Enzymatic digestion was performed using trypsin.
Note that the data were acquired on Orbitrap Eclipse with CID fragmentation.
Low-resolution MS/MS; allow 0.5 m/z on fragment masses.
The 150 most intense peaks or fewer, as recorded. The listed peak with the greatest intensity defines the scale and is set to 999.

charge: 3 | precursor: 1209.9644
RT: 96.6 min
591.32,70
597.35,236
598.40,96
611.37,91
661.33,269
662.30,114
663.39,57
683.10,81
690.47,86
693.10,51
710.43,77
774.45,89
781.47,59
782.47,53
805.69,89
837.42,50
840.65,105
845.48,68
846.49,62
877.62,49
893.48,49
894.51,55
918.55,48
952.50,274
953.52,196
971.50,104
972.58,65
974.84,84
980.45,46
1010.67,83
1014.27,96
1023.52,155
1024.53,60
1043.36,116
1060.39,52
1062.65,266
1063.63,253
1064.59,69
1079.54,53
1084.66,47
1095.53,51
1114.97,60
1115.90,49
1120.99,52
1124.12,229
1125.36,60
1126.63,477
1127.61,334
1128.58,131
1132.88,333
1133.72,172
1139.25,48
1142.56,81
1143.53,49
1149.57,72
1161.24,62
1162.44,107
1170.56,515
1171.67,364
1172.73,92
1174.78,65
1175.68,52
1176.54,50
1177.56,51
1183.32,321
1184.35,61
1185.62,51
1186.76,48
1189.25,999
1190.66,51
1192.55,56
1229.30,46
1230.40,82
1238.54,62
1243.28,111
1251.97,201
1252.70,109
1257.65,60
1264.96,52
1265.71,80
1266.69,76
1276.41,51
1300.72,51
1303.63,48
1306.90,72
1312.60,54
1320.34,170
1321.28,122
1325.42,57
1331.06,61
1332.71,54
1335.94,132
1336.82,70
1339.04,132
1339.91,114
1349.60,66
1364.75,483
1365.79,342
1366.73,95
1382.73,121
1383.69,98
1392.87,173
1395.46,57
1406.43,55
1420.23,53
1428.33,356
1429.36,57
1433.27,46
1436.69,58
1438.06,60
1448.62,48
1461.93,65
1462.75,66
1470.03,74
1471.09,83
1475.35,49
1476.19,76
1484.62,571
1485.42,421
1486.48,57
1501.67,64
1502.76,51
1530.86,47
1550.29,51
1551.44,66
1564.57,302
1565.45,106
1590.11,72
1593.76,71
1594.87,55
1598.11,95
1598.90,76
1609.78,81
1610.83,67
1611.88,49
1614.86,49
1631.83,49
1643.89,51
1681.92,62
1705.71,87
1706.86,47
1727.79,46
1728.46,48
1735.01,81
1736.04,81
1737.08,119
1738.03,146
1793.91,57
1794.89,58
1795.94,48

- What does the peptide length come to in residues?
  31 residues long.

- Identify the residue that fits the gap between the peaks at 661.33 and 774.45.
  A residue mass of 113.08, that of leucine or isoleucine (L/I), matches the observed gap of 113.12.

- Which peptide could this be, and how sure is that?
  (+304.21)-GAGTVFDAFPDQVAIQLNDTHPALAIPELM(+15.99)R
Confidence: high, 99%

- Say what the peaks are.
  b4+ at 591.32 | y5+ at 661.33 | y5+ isotope at 662.30 | y12++ at 683.10 | b5+ at 690.47 | y6+ at 774.45 | b6+ at 837.42 | y7+ at 845.48 | b7+ at 952.50 | b7+ isotope at 953.52 | b8+ at 1023.52 | b8+ isotope at 1024.53 | y10+ at 1126.63 | y10+ isotope at 1127.61 | b19++ at 1132.88 | b9+ at 1170.56 | b9+ isotope at 1171.67 | b20++ at 1183.32 | b21++ at 1251.97 | b23++ at 1335.94 | y24++ at 1339.04 | y12+ at 1364.75 | y12+ isotope at 1365.79 | b11+ at 1382.73 | b11+ isotope at 1383.69 | y13-NH3+ at 1462.75 | b26++ at 1484.62 | y14+ at 1593.76 | y14+ isotope at 1594.87 | b13+ at 1609.78 | b13+ isotope at 1610.83 | b15+ at 1793.91 | b15+ isotope at 1794.89

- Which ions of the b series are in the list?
  b4, b5, b6, b7, b8, b9, b11, b13, b15, b19, b20, b21, b23 and b26.

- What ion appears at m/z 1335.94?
  m/z 1335.94 represents b23++, namely the first 23 residues (GAGTVFDAFPDQVAIQLNDTHPA), charge 2+.

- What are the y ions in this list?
  y5, y6, y7, y10, y12, y14 and y24.